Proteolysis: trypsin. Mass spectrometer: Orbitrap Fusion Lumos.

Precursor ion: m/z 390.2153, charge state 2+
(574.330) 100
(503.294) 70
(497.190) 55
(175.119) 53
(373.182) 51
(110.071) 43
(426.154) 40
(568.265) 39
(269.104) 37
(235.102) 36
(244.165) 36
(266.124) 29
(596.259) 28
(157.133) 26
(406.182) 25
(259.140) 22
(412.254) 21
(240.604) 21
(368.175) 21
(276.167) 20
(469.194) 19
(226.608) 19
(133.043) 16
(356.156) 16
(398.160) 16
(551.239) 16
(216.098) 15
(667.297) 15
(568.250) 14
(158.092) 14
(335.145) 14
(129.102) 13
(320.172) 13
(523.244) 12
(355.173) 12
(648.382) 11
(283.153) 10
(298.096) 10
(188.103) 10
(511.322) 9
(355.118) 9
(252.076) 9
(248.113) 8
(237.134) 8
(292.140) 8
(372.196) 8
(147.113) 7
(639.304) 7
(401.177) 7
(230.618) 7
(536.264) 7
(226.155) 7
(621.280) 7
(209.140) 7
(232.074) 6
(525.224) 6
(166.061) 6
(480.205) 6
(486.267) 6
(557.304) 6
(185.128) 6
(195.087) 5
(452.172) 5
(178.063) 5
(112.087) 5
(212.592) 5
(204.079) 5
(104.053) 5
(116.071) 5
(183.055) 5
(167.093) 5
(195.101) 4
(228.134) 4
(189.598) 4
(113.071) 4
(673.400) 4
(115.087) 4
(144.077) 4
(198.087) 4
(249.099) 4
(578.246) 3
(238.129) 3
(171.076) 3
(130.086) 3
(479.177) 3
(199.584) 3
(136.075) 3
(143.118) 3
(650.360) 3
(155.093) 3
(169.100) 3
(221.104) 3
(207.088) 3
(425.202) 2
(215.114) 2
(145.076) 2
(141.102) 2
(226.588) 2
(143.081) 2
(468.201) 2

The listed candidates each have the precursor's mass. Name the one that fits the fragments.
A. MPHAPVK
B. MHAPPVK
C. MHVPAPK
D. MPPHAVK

The answer is C, MHVPAPK.

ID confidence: confident
Ion assignments: 147.113 (y1) | 244.165 (y2) | 412.254 (y4) | 511.322 (y5) | 648.382 (y6) | 269.104 (b2) | 368.175 (b3) | 536.264 (b5) | 129.102 (y1-H2O) | 130.086 (y1-NH3) | 226.155 (y2-H2O) | 104.053 (M immonium) | 110.071 (H immonium)